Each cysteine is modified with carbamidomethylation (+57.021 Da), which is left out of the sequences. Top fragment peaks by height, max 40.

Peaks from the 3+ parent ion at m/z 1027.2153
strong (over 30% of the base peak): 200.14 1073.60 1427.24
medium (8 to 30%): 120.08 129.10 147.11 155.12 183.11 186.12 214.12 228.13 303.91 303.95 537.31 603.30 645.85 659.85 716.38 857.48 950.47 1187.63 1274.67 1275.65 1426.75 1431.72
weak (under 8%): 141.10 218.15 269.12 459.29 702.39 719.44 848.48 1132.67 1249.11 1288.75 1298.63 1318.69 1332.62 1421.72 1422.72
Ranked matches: {"NIPGNSAVVEHGVTGLLFSNPQEFIQLAK": 0.90}
Chemical formula: C139H219N37O42 | Mass error: +3.3 ppm | Share of listed intensity explained: 63% | Bond coverage: 10 of 28 | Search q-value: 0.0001 | Protein match: Glycosyltransferase 1 domain-containing protein 1 (Glt1d1, A4FUP9) | Position in protein: 272-300 | Precursor neutral mass: 3078.624 Da | Order taken from the database: N1-I2, P3-V13, T14-L17, F18-S19, P21-Q22, F24-I25, Q26-L27
Fragment ions: 200.14 [a2], 1427.24 [y27²⁺+i], 1073.60 [y9], 228.13 [b2], 1426.75 [y27²⁺], 537.31 [y9²⁺], 1274.67 [b13], 120.08 [Imm-F], 1431.72 [b27²⁺], 129.10 [y1-H2O], 147.11 [y1], 1187.63 [y10], 1422.72 [b27-H2O²⁺], 719.44 [y6], 848.48 [y7], 459.29 [y4], 218.15 [y2], 269.12 [int. PGN], 1421.72 [y12]

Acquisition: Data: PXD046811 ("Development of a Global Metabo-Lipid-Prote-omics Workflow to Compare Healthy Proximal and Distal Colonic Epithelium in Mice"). This sample is of Mus musculus origin. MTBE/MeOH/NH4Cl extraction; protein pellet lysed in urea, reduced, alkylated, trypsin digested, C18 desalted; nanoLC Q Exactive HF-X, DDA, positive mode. The sample: genotype: wild type; health: healthy. The proteins had been digested by trypsin. The measurements used Q Exactive HF-X as the mass spectrometer and HCD for fragmentation.